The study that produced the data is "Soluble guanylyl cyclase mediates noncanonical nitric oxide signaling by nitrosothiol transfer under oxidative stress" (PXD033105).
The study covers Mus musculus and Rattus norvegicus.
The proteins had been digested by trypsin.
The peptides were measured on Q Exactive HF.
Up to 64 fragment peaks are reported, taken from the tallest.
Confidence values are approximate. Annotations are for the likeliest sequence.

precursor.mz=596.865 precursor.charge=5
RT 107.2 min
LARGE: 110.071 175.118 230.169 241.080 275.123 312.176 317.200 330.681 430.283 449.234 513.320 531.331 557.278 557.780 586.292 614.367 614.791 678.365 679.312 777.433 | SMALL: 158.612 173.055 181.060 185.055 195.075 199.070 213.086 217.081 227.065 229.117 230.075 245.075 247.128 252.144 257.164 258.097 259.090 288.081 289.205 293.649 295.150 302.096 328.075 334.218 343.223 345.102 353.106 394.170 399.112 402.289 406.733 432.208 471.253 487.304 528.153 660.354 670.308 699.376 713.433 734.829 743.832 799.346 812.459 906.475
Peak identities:
y1 175.118
y2 312.176
y3 449.234
y4 586.292
y4++ 293.649
y5 699.376
y6 812.459
y6++ 406.733
y7++ 471.253
y9++ 557.278
y10++ 614.791
y11++ 679.312
y12++ 743.832
b1 317.200
b2 430.283
b3 531.331
b4 678.365
b5 777.433
b6 906.475
y2-NH3 295.150
y3-NH3 432.208
y11-H2O++ 670.308
y12-H2O++ 734.829
y13-H2O++ 799.346
b3-H2O 513.320
b4-CH4SO 614.367
b4-H2O 660.354
b5-CH4SO 713.433
a1 289.205
a2 402.289
internal-DG 173.055
internal-ED-CO 217.081
internal-ED-H2O 227.065
internal-VE 229.117
internal-DN 230.075
internal-EE-H2O 241.080
internal-ED 245.075
internal-HH-CO 247.128
internal-EE 259.090
internal-HH 275.123
internal-DGD 288.081
internal-EDG 302.096
internal-DND 345.102
imm(H) 110.071
whole tag 230.169
y9++ isotope 557.780
Suggested sequence: (+229.16)-SLTM(+15.99)VEDNDDEEEDGDELLHHHR
Chance of being right: 99%
Modifications: a TMT 6/10/11-plex tag on the N-terminus and oxidation on M4 | Formula: C118[13C]4H187N34[15N]O50S | Bonds covered: 17 of 22 | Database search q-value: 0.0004